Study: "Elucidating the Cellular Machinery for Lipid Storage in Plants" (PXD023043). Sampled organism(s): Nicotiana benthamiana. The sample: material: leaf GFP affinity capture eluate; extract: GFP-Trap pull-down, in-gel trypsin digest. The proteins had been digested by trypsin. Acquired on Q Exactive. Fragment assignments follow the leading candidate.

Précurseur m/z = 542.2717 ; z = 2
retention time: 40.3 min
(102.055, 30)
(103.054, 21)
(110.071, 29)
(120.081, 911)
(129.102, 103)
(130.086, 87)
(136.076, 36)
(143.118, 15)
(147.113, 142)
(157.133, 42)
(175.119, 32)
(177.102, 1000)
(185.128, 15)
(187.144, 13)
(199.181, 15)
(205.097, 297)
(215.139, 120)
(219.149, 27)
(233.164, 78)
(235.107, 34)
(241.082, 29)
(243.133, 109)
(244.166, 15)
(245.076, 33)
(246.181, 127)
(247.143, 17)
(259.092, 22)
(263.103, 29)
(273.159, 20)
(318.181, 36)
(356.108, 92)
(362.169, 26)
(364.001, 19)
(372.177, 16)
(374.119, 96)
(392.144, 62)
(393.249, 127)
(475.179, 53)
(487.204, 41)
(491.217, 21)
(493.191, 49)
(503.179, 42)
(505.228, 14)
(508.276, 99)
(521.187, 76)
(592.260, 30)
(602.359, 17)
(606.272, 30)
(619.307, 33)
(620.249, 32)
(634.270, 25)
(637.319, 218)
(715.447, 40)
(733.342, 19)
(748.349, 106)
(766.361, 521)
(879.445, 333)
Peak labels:
y1	147.113
y2	246.181
y3	393.249
y4	508.276
y5	637.319
y6	766.361
y7	879.445
b2	205.097
b3	318.181
y1-H2O	129.102
y1-NH3	130.086
y5-H2O	619.307
y6-H2O	748.349
a2	177.102
internal IE-CO	215.139
internal FV-CO	219.149
internal DF-CO	235.107
internal EE-H2O	241.082
internal IE	243.133
internal ED	245.076
internal FV	247.143
internal EE	259.092
internal DF	263.103
internal EED-H2O	356.108
internal DFV	362.169
internal IEE	372.177
internal EED	374.119
internal EDF	392.144
internal IEED	487.204
internal EDFV	491.217
internal EEDF	521.187
Imm-E	102.055
Imm-F	120.081
Peptide call: GFIEEDFVK
Confidence: very high, 99%
Precursor mass error: +0.4 ppm
Backbone bonds with an ion: 7 of 8
Observed mass: 1082.529 Da